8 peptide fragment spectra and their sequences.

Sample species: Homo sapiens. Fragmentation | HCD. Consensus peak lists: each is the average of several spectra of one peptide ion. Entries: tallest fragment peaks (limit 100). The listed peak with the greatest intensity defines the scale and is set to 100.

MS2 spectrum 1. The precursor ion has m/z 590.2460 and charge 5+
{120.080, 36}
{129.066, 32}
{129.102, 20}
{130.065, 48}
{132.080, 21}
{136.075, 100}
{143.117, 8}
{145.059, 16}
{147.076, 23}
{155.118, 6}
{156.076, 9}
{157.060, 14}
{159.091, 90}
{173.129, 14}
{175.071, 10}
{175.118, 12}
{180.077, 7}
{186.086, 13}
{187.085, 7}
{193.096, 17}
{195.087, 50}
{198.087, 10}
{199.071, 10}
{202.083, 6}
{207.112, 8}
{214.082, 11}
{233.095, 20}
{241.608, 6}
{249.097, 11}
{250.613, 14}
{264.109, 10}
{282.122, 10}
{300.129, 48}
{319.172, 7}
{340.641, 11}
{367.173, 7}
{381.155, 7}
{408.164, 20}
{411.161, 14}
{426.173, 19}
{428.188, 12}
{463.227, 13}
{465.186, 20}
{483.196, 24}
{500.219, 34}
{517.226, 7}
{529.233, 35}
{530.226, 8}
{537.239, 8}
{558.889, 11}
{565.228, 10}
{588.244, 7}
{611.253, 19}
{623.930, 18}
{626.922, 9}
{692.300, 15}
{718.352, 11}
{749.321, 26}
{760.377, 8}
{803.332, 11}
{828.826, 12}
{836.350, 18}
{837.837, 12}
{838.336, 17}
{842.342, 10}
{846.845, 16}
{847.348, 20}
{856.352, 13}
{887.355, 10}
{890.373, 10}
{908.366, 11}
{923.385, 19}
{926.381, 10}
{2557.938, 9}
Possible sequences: {"HGSGSGQSSGFGHHESSSWQSSGYTQHGS": "90%"}
Matched intensity: 59%; Stretches of unproven order: H1-G2, G4-S5, S8-G10, F11-Q20, H27-S29
Explained peaks: 136.075: immonium Y, 159.091: immonium W, 195.087: b2, 300.129: y3, 120.080: immonium F, 529.233: y5, 749.321: y7, 483.196: b6, 147.076: internal-SS-CO, 465.186: b6-H2O, 233.095: b6-H2O^2+, 847.348: b18-H2O^2+ M+1, 408.164: b5-H2O, 611.253: b7, 923.385: y9, 426.173: b5, 836.350: y8, 846.845: b18-H2O^2+, 145.059: y2-H2O, 692.300: y6, 157.060: internal-SS-H2O, 411.161: y4-NH3, 186.086: internal-GQ, 428.188: y4, 803.332: b17-H2O^2+, 340.641: b8-H2O^2+, 175.071: internal-SS, 842.342: b10, 264.109: b3-H2O, 282.122: b3, 517.226: y10-H2O^2+, 367.173: internal-TQH, 202.083: internal-GSG

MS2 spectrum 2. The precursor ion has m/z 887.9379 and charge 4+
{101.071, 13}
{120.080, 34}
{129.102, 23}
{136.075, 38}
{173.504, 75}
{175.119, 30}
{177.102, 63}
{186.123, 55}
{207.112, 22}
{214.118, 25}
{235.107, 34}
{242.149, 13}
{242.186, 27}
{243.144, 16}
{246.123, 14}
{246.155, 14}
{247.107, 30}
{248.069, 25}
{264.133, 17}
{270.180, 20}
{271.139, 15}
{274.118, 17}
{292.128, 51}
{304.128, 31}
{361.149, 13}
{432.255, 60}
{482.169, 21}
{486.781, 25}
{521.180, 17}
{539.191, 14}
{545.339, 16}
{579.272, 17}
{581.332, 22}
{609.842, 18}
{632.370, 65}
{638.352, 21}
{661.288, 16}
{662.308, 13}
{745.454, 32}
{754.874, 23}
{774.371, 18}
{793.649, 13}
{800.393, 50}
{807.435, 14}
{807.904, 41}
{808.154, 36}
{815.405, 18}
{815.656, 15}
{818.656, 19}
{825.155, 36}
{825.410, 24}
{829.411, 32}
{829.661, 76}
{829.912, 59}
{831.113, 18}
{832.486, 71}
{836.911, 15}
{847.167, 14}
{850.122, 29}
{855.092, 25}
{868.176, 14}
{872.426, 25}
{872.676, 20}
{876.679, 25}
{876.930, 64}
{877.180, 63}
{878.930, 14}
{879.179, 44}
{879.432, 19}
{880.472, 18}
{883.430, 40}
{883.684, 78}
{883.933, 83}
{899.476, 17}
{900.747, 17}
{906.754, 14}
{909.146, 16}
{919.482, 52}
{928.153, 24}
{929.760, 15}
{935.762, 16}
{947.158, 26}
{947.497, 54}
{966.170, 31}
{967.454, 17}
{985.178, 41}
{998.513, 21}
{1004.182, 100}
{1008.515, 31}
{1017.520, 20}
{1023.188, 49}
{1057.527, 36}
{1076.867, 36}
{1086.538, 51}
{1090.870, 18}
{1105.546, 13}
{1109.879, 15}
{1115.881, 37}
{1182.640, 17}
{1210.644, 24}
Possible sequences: {"FSSC[Carbamidomethyl]GGGGGSFGAGGGFGSRSLVNLGGSKSISISVARGG": "90%"}
Matched intensity: 36%; Stretches of unproven order: F1-S2, S3-C4, S10-F11, G14-L25, S28-G39
Explained peaks: 1004.182: y34^3+, 883.933: precursor-NH3^4+ M+1, 883.684: precursor-NH3^4+, 829.661: y37^4+ M+1, 829.912: y37^4+ M+2, 947.497: y31^3+ M+1, 292.128: internal-GSF, 1023.188: y35^3+, 985.178: y33^3+, 883.430: precursor-H2O^4+, 120.080: immonium F, 235.107: b2, 829.411: y37^4+, 966.170: y32^3+, 304.128: b3-H2O, 850.122: y28^3+, 947.158: y31^3+, 928.153: y30^3+, 1210.644: y26^2+, 207.112: a2, 581.332: y12^2+, 638.352: y14^2+, 482.169: b4, 609.842: y13^2+, 831.113: y27^3+, 274.118: internal-GSF-H2O, 521.180: b5-H2O, 807.435: y26^3+, 539.191: b5, 1105.546: y37^3+

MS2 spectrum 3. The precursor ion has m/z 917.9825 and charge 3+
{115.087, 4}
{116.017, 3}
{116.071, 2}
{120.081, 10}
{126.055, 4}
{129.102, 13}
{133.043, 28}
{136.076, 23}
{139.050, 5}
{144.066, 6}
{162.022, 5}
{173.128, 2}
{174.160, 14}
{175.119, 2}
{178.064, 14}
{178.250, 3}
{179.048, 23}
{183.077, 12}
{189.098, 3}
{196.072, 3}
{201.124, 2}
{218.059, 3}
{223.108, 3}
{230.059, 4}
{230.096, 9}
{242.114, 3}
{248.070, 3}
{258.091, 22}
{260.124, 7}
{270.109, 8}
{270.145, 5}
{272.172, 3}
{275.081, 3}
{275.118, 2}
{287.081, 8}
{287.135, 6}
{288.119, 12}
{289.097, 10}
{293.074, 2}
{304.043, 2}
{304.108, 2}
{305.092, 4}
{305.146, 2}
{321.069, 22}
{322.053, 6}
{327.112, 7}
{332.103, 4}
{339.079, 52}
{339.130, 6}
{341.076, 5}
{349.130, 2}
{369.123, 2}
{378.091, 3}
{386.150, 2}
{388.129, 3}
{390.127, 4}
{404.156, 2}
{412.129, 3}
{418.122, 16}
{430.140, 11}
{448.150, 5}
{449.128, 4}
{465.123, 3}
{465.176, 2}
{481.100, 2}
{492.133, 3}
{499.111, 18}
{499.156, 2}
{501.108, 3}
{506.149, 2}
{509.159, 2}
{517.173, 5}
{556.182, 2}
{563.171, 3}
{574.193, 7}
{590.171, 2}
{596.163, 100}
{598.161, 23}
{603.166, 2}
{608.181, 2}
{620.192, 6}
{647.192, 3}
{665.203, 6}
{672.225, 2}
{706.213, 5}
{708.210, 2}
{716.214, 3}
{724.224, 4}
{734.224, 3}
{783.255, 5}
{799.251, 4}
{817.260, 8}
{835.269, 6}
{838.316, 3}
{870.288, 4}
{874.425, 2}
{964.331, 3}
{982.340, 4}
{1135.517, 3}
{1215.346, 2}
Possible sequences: {"[Acetyl]-TGSC[Carbamidomethyl]C[Carbamidomethyl]GSTFSSLSYGGGC[Carbamidomethyl]C[Carbamidomethyl]QPC[Carbamidomethyl]C[Carbamidomethyl]C[Carbamidomethyl]": "90%"}
Matched intensity: 66%; Stretches of unproven order: G2-S3, S7-Y14, G15-C19
Explained peaks: 596.163: y4, 339.079: y2, 133.043: immonium C(cam), 136.076: immonium Y, 179.048: y1, 321.069: y2-H2O, 258.091: internal-PC[Carbamidomethyl], 499.111: y3, 418.122: internal-PC[Carbamidomethyl]C[Carbamidomethyl], 288.119: b3, 183.077: b2-H2O, 430.140: b4-H2O, 120.081: immonium F, 289.097: internal-C[Carbamidomethyl]Q, 230.096: internal-PC[Carbamidomethyl]-CO, 270.109: b3-H2O, 287.081: internal-GSC[Carbamidomethyl]-H2O, 260.124: a3, 835.269: b8-H2O, 665.203: b6, 144.066: b1, 448.150: b4, 449.128: internal-C[Carbamidomethyl]C[Carbamidomethyl]Q, 332.103: internal-GGGC[Carbamidomethyl], 870.288: y23^3+, 230.059: internal-SC[Carbamidomethyl]-H2O, 305.092: internal-GSC[Carbamidomethyl], 982.340: b9-H2O, 724.224: y5, 218.059: internal-C[Carbamidomethyl]G, 248.070: internal-SC[Carbamidomethyl], 465.123: internal-GSC[Carbamidomethyl]C[Carbamidomethyl], 378.091: internal-C[Carbamidomethyl]C[Carbamidomethyl]G, 275.081: internal-GGC[Carbamidomethyl], 734.224: b7-H2O, 647.192: b6-H2O, 386.150: internal-C[Carbamidomethyl]QP, 1215.346: y10, 201.124: internal-SL, 506.149: internal-GC[Carbamidomethyl]C[Carbamidomethyl]Q, 173.128: internal-SL-CO, 608.181: b5, 590.171: b5-H2O, 116.071: a1, 481.100: y3-H2O

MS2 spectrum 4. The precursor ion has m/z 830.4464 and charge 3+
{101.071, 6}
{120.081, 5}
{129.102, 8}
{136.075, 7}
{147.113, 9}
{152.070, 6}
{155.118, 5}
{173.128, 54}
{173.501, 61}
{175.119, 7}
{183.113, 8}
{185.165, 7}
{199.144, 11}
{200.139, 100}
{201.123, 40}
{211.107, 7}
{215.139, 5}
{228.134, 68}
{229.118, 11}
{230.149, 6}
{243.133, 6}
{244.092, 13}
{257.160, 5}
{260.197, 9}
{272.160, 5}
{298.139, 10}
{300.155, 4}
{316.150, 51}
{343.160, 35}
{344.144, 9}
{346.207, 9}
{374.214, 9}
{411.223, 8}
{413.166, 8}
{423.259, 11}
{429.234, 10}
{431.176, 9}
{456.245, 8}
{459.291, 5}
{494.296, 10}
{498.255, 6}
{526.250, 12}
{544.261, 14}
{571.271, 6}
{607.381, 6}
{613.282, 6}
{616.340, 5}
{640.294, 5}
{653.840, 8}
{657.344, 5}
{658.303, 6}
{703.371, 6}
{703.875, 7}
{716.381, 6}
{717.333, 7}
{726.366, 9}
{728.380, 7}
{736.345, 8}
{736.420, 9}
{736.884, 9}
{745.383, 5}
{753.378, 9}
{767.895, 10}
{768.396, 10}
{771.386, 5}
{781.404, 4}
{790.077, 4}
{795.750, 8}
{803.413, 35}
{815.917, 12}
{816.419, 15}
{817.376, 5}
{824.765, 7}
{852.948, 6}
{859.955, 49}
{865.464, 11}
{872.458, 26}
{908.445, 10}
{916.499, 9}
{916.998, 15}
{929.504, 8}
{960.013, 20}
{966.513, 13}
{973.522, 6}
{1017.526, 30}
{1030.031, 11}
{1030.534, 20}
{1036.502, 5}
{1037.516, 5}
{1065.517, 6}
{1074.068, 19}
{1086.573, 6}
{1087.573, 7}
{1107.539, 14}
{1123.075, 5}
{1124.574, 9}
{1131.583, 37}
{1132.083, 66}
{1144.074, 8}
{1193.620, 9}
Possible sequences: {"NLDLDSIIAEVKAQYELIAQRS": "99%"}
Matched intensity: 52%; Stretches of unproven order: N1-L2, K12-A13, Q14-Y15, E16-S22
Explained peaks: 200.139: a2, 228.134: b2, 1132.083: y20^2+ M+1, 316.150: internal-LDS, 859.955: y15^2+, 1131.583: y20^2+, 343.160: b3, 803.413: y14^2+, 1017.526: y18^2+, 960.013: y17^2+, 1074.068: y19^2+, 916.998: y16^2+ M+1, 816.419: y7, 1107.539: y9, 768.396: y13^2+ M+1, 767.895: y13^2+, 298.139: internal-LDS-H2O, 916.499: y16^2+, 344.144: internal-DLD, 753.378: b7-H2O, 456.245: b4, 653.840: y11^2+, 703.875: y12^2+ M+1, 211.107: b2-NH3, 824.765: precursor-NH3^3+, 136.075: immonium Y, 703.371: y12^2+, 101.071: immonium Q, 1065.517: y19-NH3^2+, 571.271: b5, 716.381: y19^3+, 658.303: b6, 1123.075: y20-NH3^2+, 771.386: b7, 640.294: b6-H2O, 300.155: internal-AEV

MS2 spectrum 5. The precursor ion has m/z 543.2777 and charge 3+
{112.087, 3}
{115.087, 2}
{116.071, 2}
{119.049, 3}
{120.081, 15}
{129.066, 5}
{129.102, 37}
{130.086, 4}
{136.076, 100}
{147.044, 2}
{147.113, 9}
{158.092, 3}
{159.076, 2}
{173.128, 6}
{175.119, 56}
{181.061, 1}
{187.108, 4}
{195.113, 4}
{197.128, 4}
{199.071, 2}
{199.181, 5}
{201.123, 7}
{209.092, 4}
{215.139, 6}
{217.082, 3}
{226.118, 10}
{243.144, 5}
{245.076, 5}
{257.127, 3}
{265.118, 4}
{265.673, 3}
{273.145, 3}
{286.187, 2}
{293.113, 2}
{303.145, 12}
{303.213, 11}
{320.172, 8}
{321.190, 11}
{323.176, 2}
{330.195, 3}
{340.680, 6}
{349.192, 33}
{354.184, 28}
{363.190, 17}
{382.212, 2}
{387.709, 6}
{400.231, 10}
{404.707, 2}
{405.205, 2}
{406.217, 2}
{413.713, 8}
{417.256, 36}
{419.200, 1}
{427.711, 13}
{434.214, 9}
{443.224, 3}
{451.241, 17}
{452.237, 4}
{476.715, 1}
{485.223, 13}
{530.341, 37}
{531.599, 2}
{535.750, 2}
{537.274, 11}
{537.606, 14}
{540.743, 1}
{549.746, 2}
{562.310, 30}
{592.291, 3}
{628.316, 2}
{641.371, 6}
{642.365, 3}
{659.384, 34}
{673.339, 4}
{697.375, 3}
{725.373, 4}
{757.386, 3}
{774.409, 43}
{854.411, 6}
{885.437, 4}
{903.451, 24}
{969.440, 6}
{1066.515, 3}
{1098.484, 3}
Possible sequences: {"YRNKYEDEINKR": "99%"}
Matched intensity: 73%; Stretches of unproven order: Y1-R2
Explained peaks: 136.076: immonium Y, 175.119: y1, 774.409: y6, 530.341: y4, 417.256: y3, 659.384: y5, 562.310: b4, 354.184: b5-H2O^2+, 903.451: y7, 363.190: b5^2+, 537.606: precursor-NH3^3+, 485.223: b7^2+, 427.711: b6^2+, 303.145: b2-NH3, 303.213: y2, 321.190: y5-H2O^2+, 537.274: precursor-H2O^3+, 400.231: y3-NH3, 434.214: b3, 320.172: b2, 969.440: b7, 854.411: b6, 387.709: y6^2+, 641.371: y5-H2O, 243.144: internal-NK, 245.076: internal-ED, 265.118: internal-YE-CO, 885.437: y7-H2O, 725.373: b5, 265.673: y4^2+, 443.224: y7-H2O^2+, 1098.484: b8, 697.375: a5, 273.145: b4-NH3^2+, 330.195: y5^2+, 158.092: y1-NH3, 112.087: immonium R-NH3, 757.386: y6-NH3, 642.365: y5-H2O M+1, 217.082: internal-ED-CO, 1066.515: y8, 286.187: y2-NH3, 549.746: b8^2+, 293.113: internal-YE, 406.217: a3, 476.715: b7-NH3^2+, 419.200: b6-NH3^2+, 540.743: b8-H2O^2+

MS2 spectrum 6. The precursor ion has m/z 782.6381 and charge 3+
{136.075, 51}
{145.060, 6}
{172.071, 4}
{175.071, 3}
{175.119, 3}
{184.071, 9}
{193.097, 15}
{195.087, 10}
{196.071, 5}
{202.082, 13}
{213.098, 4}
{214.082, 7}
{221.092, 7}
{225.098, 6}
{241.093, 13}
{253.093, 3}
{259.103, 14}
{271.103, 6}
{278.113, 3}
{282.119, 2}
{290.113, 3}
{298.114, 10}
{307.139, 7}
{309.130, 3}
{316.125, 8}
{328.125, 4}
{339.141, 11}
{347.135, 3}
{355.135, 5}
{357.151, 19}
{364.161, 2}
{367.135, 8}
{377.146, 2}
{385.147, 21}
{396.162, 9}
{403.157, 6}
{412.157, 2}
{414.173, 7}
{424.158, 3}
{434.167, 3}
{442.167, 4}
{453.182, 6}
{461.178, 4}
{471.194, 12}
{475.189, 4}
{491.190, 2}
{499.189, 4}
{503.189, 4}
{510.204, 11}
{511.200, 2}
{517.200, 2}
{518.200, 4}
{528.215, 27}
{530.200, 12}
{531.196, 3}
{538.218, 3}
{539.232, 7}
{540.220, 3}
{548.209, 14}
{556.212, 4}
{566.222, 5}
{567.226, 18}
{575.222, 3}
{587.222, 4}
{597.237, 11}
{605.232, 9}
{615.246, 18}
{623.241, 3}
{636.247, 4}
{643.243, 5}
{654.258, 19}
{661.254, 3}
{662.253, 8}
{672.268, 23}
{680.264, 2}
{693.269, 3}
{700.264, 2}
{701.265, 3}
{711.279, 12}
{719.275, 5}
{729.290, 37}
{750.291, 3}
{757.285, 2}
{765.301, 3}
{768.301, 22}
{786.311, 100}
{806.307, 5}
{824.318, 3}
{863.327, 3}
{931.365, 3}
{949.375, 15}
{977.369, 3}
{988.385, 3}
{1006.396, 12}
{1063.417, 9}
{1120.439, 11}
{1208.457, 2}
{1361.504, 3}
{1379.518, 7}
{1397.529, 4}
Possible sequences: {"GGSGGSYGGGSGSGGGSGGGYGGGSGGGHSGG": "99%"}
Matched intensity: 79%; Stretches of unproven order: G1-S3, G10-S11, G12-G14, G15-S17, H29-G32
Explained peaks: 786.311: y11, 136.075: immonium Y, 729.290: y10, 528.215: y7, 672.268: y9, 768.301: y11-H2O, 385.147: b6-H2O, 654.258: y9-H2O, 357.151: y4, 615.246: y8, 949.375: y12, 193.097: internal-YG-CO, 548.209: b7-H2O, 259.103: b4, 241.093: b4-H2O, 202.082: b3, 471.194: y6, 1006.396: y13, 711.279: y10-H2O, 510.204: y7-H2O, 597.237: y8-H2O, 1120.439: y15, 339.141: y4-H2O, 298.114: b5-H2O, 195.087: internal-GH, 1063.417: y14, 396.162: y5-H2O, 605.232: b8-H2O, 184.071: b3-H2O, 662.253: b9-H2O, 316.125: b5, 414.173: y5, 221.092: internal-YG, 1379.518: b20-H2O, 403.157: b6, 453.182: y6-H2O, 145.060: internal-GS, 225.098: internal-HS, 806.307: b11-H2O, 719.275: b10-H2O, 566.222: b7, 1397.529: b20, 172.071: internal-GGG, 475.189: y12^2+, 931.365: y12-H2O, 538.218: a7, 309.130: internal-GGGH, 863.327: b12-H2O, 623.241: b8, 278.113: internal-YGG, 988.385: y13-H2O, 661.254: y18^2+, 824.318: b11, 680.264: b9, 511.200: y7-H2O M+1, 1208.457: b17-H2O, 282.119: internal-GHS

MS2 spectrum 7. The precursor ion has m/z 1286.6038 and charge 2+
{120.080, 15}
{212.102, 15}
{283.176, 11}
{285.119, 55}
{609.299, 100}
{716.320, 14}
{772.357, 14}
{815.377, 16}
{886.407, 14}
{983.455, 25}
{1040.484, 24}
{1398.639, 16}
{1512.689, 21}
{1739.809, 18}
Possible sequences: {"FGGFGGPGGVGGLGGPGGFGPGGYPGGIHE": "90%"}
Matched intensity: 97%; Stretches of unproven order: F1-V10, G11-L13, P16-F19, P25-I28, H29-E30
Explained peaks: 609.299: y6, 285.119: y2, 983.455: y10, 1040.484: y11, 1512.689: y17, 1739.809: y20, 1398.639: y15, 815.377: b10-H2O, 212.102: internal-GGP, 120.080: immonium F, 716.320: b9-H2O, 886.407: y9, 772.357: y7

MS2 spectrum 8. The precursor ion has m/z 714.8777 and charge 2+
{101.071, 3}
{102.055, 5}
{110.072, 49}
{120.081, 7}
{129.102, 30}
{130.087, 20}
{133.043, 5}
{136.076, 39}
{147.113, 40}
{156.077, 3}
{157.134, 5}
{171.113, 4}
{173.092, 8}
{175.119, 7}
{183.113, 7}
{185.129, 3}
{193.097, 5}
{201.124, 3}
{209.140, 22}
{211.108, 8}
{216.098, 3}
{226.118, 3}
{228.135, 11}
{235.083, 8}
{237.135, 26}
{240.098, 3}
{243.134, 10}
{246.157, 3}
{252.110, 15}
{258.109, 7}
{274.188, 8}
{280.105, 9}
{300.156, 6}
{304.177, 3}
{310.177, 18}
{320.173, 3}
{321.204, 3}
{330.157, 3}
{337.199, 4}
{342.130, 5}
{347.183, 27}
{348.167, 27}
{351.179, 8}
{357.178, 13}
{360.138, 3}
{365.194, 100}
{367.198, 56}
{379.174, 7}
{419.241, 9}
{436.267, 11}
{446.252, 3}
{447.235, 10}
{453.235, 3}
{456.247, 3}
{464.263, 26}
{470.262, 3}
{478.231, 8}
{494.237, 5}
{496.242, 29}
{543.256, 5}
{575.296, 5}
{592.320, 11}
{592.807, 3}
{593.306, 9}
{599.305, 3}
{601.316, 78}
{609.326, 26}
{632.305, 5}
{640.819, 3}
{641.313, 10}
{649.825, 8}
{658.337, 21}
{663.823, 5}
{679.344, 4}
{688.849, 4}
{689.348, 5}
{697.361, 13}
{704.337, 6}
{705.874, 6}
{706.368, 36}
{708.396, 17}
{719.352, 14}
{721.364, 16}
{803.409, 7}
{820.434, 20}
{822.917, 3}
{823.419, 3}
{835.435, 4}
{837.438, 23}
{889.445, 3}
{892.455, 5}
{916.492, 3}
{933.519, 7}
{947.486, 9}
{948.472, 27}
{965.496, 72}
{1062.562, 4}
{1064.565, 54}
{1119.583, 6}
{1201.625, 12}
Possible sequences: {"LNHVQEVLEGYK": "99%"}
Matched intensity: 83%; Stretches of unproven order: none
Explained peaks: 365.194: b3, 601.316: y10^2+, 965.496: y8, 367.198: y3, 1064.565: y9, 110.072: immonium H, 147.113: y1, 136.076: immonium Y, 706.368: precursor-NH3^2+, 129.102: y1-H2O, 496.242: y4, 948.472: y8-NH3, 348.167: b3-NH3, 347.183: b3-H2O, 464.263: b4, 609.326: y5, 237.135: internal-HV, 837.438: y7, 209.140: internal-HV-CO, 658.337: y11^2+, 130.087: y1-NH3, 820.434: b7, 310.177: y2, 708.396: y6, 721.364: b6, 252.110: internal-NH, 357.178: internal-VQE, 1201.625: y10, 436.267: a4, 228.135: b2, 592.320: b5, 447.235: b4-NH3, 243.134: internal-LE, 947.486: y8-H2O, 478.231: y4-H2O, 649.825: y11-NH3^2+, 351.179: internal-NHV, 211.108: b2-NH3, 803.409: b7-NH3, 933.519: b8, 258.109: internal-QE, 1119.583: b10, 705.874: precursor-H2O^2+, 704.337: b6-NH3, 300.156: internal-LEG, 575.296: b5-NH3, 102.055: immonium E, 494.237: internal-HVQE, 1062.562: b9, 337.199: a3, 456.247: internal-VQEV, 101.071: immonium Q, 446.252: b4-H2O, 916.492: b8-NH3, 470.262: internal-QEVL, 592.807: y10-NH3^2+, 240.098: internal-QE-H2O